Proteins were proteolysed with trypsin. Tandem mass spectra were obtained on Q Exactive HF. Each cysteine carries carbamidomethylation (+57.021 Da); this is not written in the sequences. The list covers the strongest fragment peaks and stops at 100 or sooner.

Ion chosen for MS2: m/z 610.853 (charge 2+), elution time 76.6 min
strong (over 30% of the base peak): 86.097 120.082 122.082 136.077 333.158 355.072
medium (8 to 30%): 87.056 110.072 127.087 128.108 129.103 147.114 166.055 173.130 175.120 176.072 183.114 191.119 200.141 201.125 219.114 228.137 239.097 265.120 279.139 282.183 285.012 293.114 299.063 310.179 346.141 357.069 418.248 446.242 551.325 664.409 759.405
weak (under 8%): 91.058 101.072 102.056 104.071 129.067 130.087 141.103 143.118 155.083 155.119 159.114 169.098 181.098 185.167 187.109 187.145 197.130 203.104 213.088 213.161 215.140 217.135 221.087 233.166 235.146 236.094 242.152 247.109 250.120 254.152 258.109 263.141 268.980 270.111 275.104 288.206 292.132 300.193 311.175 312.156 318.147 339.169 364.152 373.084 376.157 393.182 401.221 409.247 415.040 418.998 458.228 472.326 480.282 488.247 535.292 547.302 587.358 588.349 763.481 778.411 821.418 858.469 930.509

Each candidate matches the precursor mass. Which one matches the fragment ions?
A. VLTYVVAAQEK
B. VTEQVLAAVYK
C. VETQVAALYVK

Answer: B
Looking at matched b and y ions, we get 2 for A, 9 for B and 5 for C.

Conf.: 0.99
Identified fragments: 147.114: y(1), 310.179: y(2), 409.247: y(3), 480.282: y(4), 551.325: y(5), 664.409: y(6), 763.481: y(7), 201.125: b(2), 458.228: b(4), 129.103: y(1)-H2O, 130.087: y(1)-NH3, 183.114: b(2)-H2O, 312.156: b(3)-H2O, 173.130: a(2), 86.097: immonium L/I, 101.072: immonium Q, 102.056: immonium E, 136.077: immonium Y